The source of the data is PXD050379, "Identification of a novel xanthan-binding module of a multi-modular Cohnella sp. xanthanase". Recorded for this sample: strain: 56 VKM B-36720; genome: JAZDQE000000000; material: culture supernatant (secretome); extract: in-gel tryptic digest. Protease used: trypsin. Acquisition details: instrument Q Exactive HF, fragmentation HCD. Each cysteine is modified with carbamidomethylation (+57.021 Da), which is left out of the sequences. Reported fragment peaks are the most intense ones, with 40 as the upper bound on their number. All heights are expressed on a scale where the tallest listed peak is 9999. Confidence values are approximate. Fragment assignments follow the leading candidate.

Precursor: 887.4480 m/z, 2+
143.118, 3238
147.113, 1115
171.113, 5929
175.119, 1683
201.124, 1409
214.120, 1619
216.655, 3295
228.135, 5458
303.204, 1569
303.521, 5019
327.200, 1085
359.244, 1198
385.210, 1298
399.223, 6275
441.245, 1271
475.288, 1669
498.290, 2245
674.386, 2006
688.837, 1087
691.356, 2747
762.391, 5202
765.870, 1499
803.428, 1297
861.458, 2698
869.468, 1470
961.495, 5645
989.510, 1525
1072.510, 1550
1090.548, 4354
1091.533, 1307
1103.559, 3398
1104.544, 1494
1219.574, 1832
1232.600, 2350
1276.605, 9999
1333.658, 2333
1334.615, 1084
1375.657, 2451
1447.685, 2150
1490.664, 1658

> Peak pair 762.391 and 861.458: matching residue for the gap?
The step is 99.067; valine (V) has residue mass 99.068 and matches it.

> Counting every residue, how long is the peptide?
The peptide has 16 residues.

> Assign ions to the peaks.
mz,ion
228.14,b2
762.39,y7
1103.56,y10
691.36,y6
861.46,y8
1232.60,y11
1333.66,y12
1447.69,y13
175.12,y1
989.51,y9
441.25,b4
359.24,y3
327.20,b3

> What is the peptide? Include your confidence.
INVNTENQVACTAAIR [very high]

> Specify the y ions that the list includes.
y1, y3, y6, y7, y8, y9, y10, y11, y12 and y13.

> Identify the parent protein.
Fructose-bisphosphate aldolase class II (DFP98_15315, A0A3D9HU26, Cohnella phaseoli), residues 229 to 244 (shared; other genes: 1).

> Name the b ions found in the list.
b2, b3 and b4.